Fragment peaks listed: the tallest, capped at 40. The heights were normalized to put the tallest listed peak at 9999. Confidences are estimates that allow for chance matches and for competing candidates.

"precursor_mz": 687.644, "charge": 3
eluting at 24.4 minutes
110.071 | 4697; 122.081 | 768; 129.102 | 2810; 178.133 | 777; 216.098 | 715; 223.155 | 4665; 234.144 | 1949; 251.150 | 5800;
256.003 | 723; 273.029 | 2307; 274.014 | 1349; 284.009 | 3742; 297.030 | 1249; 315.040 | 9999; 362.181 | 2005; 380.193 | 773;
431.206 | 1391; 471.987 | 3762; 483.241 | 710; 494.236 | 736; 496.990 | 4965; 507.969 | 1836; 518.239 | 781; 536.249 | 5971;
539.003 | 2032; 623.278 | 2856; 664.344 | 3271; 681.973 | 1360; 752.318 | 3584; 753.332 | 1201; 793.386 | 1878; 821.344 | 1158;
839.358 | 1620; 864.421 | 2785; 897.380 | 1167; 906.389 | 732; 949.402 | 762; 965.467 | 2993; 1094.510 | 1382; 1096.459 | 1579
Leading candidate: HLENEESQETAEKGGGMSK
Probability correct: 0.99
Other possibilities: -
Elemental formula: C82H133N25O35S
Theoretical neutral mass: 2059.9117 Da
Cleavages seen: 13 of 18
Protein: Protein FAM170A (FAM170A, A1A519)
Protein positions: 9-27
Taxon: Homo sapiens
Observed mass: 2059.910 Da
Order not fixed by the main ion series: H1-L2, G14-M17, S18-K19
Identified fragments: 110.071 imm. H; 129.102 y1-H2O; 216.098 internal-SQ; 223.155 a2; 234.144 y2; 251.150 b2; 362.181 b3-H2O; 380.193 b3; 483.241 y10^2+; 494.236 b4; 518.239 y6-H2O; 536.249 y6; 623.278 b5; 664.344 y7; 681.973 prec-NH3^3+; 752.318 b6; 793.386 y8; 821.344 b7-H2O; 839.358 b7; 864.421 y9; 897.380 y17-NH3^2+; 949.402 b8-H2O; 965.467 y10; 1094.510 y11; 1096.459 b9

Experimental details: The sample was prepared from Homo sapiens. The proteins underwent trypsin digestion. Ion dissociation was performed by HCD.